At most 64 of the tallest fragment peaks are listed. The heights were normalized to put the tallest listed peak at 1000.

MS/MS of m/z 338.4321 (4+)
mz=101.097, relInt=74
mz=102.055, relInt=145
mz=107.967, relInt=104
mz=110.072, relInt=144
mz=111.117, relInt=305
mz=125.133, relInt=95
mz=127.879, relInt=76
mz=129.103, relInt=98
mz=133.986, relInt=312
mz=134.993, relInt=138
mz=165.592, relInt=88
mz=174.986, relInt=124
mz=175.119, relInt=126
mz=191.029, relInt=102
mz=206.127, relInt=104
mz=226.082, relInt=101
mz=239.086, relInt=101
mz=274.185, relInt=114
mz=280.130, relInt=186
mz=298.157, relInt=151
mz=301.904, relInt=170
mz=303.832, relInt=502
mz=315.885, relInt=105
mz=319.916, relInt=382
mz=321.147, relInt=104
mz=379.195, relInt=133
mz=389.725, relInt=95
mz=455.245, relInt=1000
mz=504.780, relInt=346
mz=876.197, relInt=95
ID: ENVVMRPNHVR
How sure: confident, 99%
Could also be: none
Mods: none | Calculated monoisotopic mass: 1349.6986 Da | Matched intensity: 48% | Backbone bonds with an ion: 6 of 10 | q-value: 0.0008 | Taxon: Mus musculus
Annotation:
102.055 a1
110.072 H immonium
175.119 y1
206.127 y3²⁺
226.082 b2-H2O
274.185 y2
303.832 y7³⁺
389.725 y6²⁺
455.245 y7²⁺
504.780 y8²⁺

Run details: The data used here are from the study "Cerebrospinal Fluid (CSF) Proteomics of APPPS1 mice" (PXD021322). This one is from Mus musculus. Sample details: material: cerebrospinal fluid; time: adult. Enzymatic digestion was performed using trypsin. The peptide ions were fragmented by HCD; the mass spectrometer was Q Exactive.